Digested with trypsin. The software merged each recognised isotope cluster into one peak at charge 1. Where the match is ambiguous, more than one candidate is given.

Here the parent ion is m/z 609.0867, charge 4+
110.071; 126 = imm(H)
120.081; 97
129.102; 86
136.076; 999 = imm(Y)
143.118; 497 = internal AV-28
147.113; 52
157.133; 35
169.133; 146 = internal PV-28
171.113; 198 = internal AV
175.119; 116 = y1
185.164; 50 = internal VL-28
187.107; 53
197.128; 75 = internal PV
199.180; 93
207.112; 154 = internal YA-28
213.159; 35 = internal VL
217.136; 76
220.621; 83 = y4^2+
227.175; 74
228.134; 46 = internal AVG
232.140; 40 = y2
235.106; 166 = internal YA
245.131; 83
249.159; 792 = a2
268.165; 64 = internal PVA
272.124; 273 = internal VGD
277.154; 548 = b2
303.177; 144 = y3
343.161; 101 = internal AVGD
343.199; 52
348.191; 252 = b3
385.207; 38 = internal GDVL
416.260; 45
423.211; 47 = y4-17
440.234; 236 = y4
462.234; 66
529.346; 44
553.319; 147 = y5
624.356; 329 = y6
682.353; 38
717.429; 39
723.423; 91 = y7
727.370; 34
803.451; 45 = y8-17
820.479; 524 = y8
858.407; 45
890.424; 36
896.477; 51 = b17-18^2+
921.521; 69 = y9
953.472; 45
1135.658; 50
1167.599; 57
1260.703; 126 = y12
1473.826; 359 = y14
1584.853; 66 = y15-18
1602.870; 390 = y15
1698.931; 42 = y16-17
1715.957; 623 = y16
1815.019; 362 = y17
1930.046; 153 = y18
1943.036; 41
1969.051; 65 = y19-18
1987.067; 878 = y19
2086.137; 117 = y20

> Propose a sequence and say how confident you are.
IYAVGDVLEGRPELTPVAIHAGR (confident, 99%)